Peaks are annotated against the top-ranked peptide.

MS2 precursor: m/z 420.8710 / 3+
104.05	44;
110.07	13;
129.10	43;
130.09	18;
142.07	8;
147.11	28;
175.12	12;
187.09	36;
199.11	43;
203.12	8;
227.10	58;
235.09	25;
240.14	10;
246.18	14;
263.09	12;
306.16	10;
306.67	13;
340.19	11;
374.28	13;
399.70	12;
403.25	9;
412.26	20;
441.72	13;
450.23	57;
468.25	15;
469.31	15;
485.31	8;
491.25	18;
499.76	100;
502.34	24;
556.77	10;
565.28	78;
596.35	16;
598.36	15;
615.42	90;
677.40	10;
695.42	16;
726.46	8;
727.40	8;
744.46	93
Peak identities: 175.12 -> y1, 306.67 -> y5++, 399.70 -> y7++, 450.23 -> y8++, 499.76 -> y9++, 565.28 -> y10++, 263.09 -> b2, 441.72 -> y8-NH3++, 491.25 -> y9-NH3++, 556.77 -> y10-NH3++, 235.09 -> a2, 104.05 -> imm(M), 110.07 -> imm(H)
Leading candidate: MMVTGEHSGRR, firm, 99%
Mods: none | Elemental formula: C49H85N19O16S2 | Monoisotopic mass: 1259.5863 Da | Error: +3.8 ppm | Share of listed intensity explained: 38% | Cleavages seen: 6 of 10 | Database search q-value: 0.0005 | Protein: Uncharacterized protein (DEACI_2487, A0A8S0Y3J8) | Species: Acididesulfobacillus acetoxydans

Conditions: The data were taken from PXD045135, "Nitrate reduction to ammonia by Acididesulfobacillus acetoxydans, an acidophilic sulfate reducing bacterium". The biological source of the sample is Acididesulfobacillus acetoxydans. The sample: strain: DSM 29876; material: cells; medium: anoxic basal medium with glycerol and yeast extract; time: mid-exponential phase; treatment: nitrate as electron acceptor (20 mM nitrate). Digestion: trypsin. Fragmentation was carried out by HCD, with Orbitrap Exploris 480 as the instrument.